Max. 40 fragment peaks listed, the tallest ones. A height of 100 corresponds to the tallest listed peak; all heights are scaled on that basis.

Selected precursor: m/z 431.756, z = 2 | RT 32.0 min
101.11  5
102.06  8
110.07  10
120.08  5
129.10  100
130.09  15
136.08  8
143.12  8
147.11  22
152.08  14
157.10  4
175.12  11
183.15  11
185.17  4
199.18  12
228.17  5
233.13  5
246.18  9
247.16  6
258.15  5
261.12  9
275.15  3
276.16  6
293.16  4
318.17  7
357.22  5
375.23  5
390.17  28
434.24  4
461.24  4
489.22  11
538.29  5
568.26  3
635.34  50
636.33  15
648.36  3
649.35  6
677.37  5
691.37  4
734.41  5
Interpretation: KVPYEVK
Confidence: very high
Molecular formula: C41H67N9O11
Monoisotopic mass: 861.4960 Da
Share of listed intensity explained: 62%
Ions assigned: a(1) (101.11) | E immonium (102.06) | y(1)-H2O (129.10) | y(1)-NH3 (130.09) | Y immonium (136.08) | y(1) (147.11) | b(2) (228.17) | y(2) (246.18) | y(5)++ (318.17) | y(3)-H2O (357.22) | y(3) (375.23) | internal PYE (390.17) | y(4) (538.29) | y(5) (635.34) | y(6) (734.41)

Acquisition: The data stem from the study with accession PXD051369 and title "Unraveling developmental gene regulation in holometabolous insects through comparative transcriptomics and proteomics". Sample source (organism): Bombyx mori. Experimental condition: material: whole animal; time: pupa, day 3 post-pupation; stage: pupa. Proteins were digested with trypsin. Recorded with HCD fragmentation (instrument: Orbitrap Exploris 480).